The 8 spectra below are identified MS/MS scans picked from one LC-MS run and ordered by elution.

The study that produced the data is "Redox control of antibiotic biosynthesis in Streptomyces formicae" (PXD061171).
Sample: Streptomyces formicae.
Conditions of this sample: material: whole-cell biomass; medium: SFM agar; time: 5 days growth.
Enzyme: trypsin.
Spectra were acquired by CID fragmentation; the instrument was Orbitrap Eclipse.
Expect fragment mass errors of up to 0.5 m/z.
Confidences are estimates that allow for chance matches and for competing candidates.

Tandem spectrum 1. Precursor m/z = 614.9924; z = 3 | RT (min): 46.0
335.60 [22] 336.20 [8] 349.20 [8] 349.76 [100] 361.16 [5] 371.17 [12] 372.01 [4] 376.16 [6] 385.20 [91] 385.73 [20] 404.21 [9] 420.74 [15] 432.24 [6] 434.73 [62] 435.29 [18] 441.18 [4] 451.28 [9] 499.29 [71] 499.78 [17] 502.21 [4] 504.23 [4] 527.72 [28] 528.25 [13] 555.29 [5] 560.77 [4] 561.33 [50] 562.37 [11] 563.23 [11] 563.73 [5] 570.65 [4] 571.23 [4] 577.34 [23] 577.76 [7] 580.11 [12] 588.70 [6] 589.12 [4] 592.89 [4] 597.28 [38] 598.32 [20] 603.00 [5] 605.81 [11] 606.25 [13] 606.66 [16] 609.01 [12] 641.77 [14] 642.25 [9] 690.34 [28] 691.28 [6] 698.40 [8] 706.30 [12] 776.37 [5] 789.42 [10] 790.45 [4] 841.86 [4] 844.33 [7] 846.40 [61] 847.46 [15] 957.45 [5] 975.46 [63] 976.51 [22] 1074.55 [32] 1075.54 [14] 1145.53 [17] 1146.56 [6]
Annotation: 349.76 = b5++; 361.16 = y3; 376.16 = b1; 385.20 = b6++; 432.24 = y4; 434.73 = b7++; 499.29 = b8++; 504.23 = b3; 527.72 = b9++; 561.33 = y5 or b4; 577.34 = b10++; 609.01 = precursor-H2O+++; 641.77 = y12++ or b11++; 690.34 = y6; 691.28 = y6 iso1; 698.40 = b5; 706.30 = b12++ or y14++; 776.37 = b14-H2O++; 789.42 = y7; 790.45 = y7 iso1; 846.40 = y8; 847.46 = y8 iso1; 957.45 = y9-H2O; 975.46 = y9; 976.51 = y9 iso1; 1074.55 = y10; 1075.54 = y10 iso1; 1145.53 = y11; 1146.56 = y11 iso1
Leading candidate: (tmtpro)-AGAGHAVEGVEEASVR [very strong, 99%]
PTMs: a TMTpro tag on the N-terminus
Chemical formula: C71[13C]7H128N22[15N]2O27
Monoisotopic mass: 1841.9556 Da
From protein: Transcriptional regulator, DeoR family (KY5_3410, A0A291QA40)
Residues whose order the peaks leave open: G2-A3, G4-H5, S14-R16

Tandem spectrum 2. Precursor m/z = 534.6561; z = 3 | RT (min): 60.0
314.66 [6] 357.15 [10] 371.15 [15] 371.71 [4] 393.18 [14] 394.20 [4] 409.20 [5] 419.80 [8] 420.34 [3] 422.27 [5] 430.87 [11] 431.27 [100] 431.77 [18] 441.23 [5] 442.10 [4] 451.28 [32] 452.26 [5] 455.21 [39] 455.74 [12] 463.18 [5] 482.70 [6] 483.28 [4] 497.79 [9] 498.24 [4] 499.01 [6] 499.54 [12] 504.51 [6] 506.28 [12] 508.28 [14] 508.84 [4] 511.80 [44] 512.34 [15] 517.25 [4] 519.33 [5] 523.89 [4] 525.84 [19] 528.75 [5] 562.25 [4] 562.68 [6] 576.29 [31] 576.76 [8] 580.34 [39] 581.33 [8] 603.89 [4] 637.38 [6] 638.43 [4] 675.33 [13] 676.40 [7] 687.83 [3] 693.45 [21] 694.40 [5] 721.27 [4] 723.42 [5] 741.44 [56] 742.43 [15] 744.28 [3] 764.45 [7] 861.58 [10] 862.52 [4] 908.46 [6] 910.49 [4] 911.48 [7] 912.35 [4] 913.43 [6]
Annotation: 371.15 = b4++; 419.80 = b5++; 431.27 = y5++; 451.28 = y1; 452.26 = y1 iso1; 455.21 = b6++; 511.80 = b7++; 576.29 = b8++; 580.34 = y2; 581.33 = y2 iso1; 693.45 = y3; 694.40 = y3 iso1; 723.42 = b4-H2O; 741.44 = b4; 742.43 = b4 iso1; 764.45 = y4; 861.58 = y5; 862.52 = y5 iso1
Leading candidate: (tmtpro)-HEGLPALEK(tmtpro) [very strong, 99%]
PTMs: a TMTpro tag on the N-terminus and a TMTpro tag on K9
Chemical formula: C60[13C]14H122N14[15N]4O20
Monoisotopic mass: 1600.9434 Da
From protein: tRNA(Ile)-lysidine synthase (tilS, A0ABY3WIW5)
Residues whose order the peaks leave open: H1-L4

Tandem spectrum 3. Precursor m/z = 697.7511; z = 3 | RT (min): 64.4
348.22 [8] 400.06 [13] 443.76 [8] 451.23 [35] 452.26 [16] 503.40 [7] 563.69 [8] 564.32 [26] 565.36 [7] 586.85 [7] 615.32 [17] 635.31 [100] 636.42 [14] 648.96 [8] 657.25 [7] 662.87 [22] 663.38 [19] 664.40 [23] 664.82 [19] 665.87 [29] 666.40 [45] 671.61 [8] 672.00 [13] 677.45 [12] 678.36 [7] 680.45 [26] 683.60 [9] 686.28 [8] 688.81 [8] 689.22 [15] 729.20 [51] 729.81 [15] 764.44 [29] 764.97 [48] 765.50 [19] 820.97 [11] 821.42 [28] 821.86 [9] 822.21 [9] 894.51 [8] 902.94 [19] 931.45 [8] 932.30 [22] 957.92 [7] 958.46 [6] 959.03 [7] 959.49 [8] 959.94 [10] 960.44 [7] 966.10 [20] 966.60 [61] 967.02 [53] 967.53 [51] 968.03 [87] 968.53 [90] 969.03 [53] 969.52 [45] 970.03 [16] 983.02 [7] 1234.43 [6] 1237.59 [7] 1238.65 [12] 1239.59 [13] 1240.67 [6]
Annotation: 348.22 = a1; 443.76 = b5++; 451.23 = y1; 564.32 = y2; 565.36 = y2 iso1; 615.32 = b9++; 635.31 = y3; 636.42 = y3 iso1; 664.40 = b10++; 729.20 = b11++; 764.44 = y4; 821.42 = b13++
Leading candidate: (tmtpro)-AQRPELATGVEALK(tmtpro) [strong, 90%]
PTMs: a TMTpro tag on the N-terminus and a TMTpro tag on K14
Chemical formula: C80[13C]14H161N21[15N]4O27
Monoisotopic mass: 2090.2345 Da
From protein: Activity regulator of membrane protease YbbK (KY5_1700c, A0A291Q5A7)
Residues whose order the peaks leave open: A1-E5, L6-G9

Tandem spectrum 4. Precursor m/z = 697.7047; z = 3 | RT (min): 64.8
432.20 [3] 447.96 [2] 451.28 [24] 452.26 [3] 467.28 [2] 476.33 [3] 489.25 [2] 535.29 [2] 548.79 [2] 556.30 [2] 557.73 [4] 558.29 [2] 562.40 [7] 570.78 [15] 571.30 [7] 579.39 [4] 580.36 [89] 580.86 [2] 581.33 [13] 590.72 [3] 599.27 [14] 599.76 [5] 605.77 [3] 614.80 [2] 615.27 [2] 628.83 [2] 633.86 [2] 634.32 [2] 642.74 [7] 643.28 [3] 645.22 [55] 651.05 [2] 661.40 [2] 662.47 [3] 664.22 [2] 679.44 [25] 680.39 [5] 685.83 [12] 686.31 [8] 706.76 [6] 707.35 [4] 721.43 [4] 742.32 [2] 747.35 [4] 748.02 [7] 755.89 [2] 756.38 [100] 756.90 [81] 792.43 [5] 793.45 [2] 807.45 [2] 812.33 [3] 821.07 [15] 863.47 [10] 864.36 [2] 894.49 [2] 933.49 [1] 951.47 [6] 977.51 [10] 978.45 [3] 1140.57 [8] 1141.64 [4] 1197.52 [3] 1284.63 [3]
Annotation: 451.28 = y1; 452.26 = y1 iso1; 476.33 = y6++; 489.25 = b6++; 535.29 = b2; 557.73 = y7++; 570.78 = b7++; 580.36 = y2; 599.27 = b8++; 642.74 = b9++; 662.47 = y3-NH3; 679.44 = y3; 680.39 = y3 iso1; 685.83 = y10++; 706.76 = b10++; 721.43 = b3; 747.35 = b11-H2O++; 756.38 = b11++; 792.43 = b4; 793.45 = b4 iso1; 807.45 = y4; 821.07 = b12++; 863.47 = b5; 864.36 = b5 iso1; 894.49 = y5; 951.47 = y6; 977.51 = b6; 978.45 = b6 iso1; 1140.57 = b7; 1141.64 = b7 iso1; 1197.52 = b8; 1284.63 = b9
Leading candidate: (tmtpro)-ETWAANYGSQVEK(tmtpro) [very strong, 99%]
PTMs: a TMTpro tag on the N-terminus and a TMTpro tag on K13
Chemical formula: C81[13C]14H145N19[15N]4O29
Monoisotopic mass: 2090.0930 Da
From protein: Outer membrane stress sensor protease DegS (KY5_2774, A0A291Q840)
Residues whose order the peaks leave open: E1-T2

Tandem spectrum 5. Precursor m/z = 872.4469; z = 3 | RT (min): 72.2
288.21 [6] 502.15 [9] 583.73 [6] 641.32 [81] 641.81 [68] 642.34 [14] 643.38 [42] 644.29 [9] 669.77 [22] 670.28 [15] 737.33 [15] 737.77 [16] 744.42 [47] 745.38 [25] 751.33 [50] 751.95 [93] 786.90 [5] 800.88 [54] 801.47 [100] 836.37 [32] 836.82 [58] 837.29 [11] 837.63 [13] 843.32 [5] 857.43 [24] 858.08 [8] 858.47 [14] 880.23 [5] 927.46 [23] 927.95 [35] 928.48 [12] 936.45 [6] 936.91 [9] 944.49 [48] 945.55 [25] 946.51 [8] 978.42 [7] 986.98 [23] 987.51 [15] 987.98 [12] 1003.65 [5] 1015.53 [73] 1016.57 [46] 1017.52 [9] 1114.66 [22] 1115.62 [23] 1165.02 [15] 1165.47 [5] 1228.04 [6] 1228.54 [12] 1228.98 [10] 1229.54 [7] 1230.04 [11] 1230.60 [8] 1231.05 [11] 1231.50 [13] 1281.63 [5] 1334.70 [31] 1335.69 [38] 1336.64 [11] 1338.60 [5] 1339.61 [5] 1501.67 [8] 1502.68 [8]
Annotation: 288.21 = y2; 502.15 = b6++; 583.73 = b7++; 641.32 = b8++; 643.38 = y5; 644.29 = y5 iso1; 669.77 = b9++; 744.42 = y6; 745.38 = y6 iso1; 751.33 = b10++; 800.88 = b11++; 836.82 = b12++; 857.43 = y7; 880.23 = b13++; 927.46 = y8-NH3 or b14-H2O++; 936.91 = b14++; 944.49 = y8; 945.55 = y8 iso1; 986.98 = b15++; 1003.65 = b6; 1015.53 = y9; 1016.57 = y9 iso1; 1114.66 = y10; 1165.02 = b18++; 1281.63 = b8; 1334.70 = y12; 1338.60 = b9; 1339.61 = b9 iso1; 1501.67 = b10; 1502.68 = b10 iso1
Leading candidate: (tmtpro)-RVENAEYDGYVASITPEELR [very strong, 99%]
PTMs: a TMTpro tag on the N-terminus
Chemical formula: C108[13C]7H180N28[15N]2O39
Monoisotopic mass: 2614.3200 Da
From protein: Pyruvate dehydrogenase E1 component alpha subunit (KY5_4133, A0A291QBR9)
Residues whose order the peaks leave open: R1-E6, P16-E18, L19-R20

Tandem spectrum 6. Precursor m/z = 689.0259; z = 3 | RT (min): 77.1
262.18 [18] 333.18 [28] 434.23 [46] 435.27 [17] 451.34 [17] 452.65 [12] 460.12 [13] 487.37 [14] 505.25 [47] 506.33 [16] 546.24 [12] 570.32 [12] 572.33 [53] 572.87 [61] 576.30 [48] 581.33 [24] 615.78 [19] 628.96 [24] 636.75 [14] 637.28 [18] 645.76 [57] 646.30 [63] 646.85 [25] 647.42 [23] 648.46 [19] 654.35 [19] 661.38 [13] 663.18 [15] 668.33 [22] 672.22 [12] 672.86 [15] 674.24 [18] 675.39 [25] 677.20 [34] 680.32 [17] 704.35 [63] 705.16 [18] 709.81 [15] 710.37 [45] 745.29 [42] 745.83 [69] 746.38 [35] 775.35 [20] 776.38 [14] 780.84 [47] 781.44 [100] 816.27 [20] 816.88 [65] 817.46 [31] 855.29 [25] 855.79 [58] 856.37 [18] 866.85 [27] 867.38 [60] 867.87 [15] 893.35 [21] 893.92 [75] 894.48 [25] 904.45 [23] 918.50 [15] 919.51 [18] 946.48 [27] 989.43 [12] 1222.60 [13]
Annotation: 262.18 = y2; 333.18 = y3; 434.23 = y4; 435.27 = y4 iso1; 452.65 = y10++; 505.25 = y5; 506.33 = y5 iso1; 576.30 = y6; 646.30 = b9++; 675.39 = b3; 704.35 = y8; 705.16 = y8 iso1; 709.81 = b11++; 745.83 = b12++; 775.35 = y9; 780.84 = b13++; 816.88 = b14++; 867.38 = b15++; 904.45 = y10; 918.50 = b5; 989.43 = b6
Leading candidate: (tmtpro)-AWLDQATAEAGAAATASR [very strong, 99%]
PTMs: a TMTpro tag on the N-terminus
Chemical formula: C82[13C]7H142N24[15N]2O30
Monoisotopic mass: 2064.0561 Da
From protein: Sugar phosphate isomerase/epimerase (KY5_6936, A0A291QKF3)
Residues whose order the peaks leave open: A1-L3, D4-Q5, T7-A8, S17-R18

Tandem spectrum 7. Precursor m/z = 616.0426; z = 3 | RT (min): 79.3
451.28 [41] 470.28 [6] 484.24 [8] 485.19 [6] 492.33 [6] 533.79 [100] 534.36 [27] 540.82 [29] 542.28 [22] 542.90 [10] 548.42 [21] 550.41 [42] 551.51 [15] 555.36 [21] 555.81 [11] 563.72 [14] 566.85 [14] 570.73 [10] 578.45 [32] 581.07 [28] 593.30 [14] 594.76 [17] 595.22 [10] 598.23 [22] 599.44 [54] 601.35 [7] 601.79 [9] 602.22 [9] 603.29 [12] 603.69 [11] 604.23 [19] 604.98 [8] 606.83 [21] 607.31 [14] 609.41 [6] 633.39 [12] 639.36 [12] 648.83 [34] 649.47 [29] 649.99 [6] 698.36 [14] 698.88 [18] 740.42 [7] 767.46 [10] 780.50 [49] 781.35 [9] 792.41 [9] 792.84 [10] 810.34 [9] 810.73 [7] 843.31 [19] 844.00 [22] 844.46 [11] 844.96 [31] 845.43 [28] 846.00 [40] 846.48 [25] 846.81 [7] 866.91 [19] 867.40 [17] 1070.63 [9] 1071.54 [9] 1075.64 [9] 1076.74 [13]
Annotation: 451.28 = y1; 533.79 = b6++; 550.41 = y2; 551.51 = y2 iso1; 599.44 = b7++; 648.83 = b8++; 649.47 = y3; 698.36 = b9++; 780.50 = y4; 781.35 = y4 iso1
Leading candidate: (tmtpro)-RLTYLDMVVK(tmtpro) [strong, 90%]
PTMs: a TMTpro tag on the N-terminus and a TMTpro tag on K10
Chemical formula: C72[13C]14H146N16[15N]4O21S
Monoisotopic mass: 1845.1043 Da
From protein: Cytochrome P450 (KY5_3474, A0A291QA39)
Residues whose order the peaks leave open: R1-D6

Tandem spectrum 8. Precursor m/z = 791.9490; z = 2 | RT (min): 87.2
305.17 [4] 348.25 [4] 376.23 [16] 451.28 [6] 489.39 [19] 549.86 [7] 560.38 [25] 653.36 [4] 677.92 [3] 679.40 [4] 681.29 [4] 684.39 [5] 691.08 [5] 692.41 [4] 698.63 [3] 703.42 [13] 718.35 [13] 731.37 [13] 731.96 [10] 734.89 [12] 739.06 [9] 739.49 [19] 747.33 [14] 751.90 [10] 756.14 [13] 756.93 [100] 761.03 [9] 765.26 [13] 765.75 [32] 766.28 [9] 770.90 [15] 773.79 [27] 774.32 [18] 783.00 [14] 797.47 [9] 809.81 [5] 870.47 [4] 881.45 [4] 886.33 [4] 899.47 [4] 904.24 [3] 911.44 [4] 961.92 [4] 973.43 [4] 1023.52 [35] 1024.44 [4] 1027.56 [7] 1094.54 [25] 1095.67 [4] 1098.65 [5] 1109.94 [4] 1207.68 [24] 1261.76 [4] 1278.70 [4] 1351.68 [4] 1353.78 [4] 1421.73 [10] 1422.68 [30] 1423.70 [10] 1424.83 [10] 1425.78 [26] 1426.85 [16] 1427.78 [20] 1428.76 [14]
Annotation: 305.17 = y2-NH3; 348.25 = a1; 376.23 = b1; 489.39 = b2; 560.38 = b3; 684.39 = y5; 783.00 = precursor-H2O++; 797.47 = y6; 881.45 = b6-H2O; 899.47 = b6; 1023.52 = y8; 1024.44 = y8 iso1; 1027.56 = b7; 1094.54 = y9; 1095.67 = y9 iso1; 1098.65 = b8; 1207.68 = y10; 1261.76 = b9
Leading candidate: (tmtpro)-AIAPEIQAYFR [very strong, 99%]
PTMs: a TMTpro tag on the N-terminus
Chemical formula: C68[13C]7H116N16[15N]2O19
Monoisotopic mass: 1581.8840 Da
From protein: Zinc transport protein ZntB (KY5_1906, A0A291Q660)
Residues whose order the peaks leave open: P4-E5, F10-R11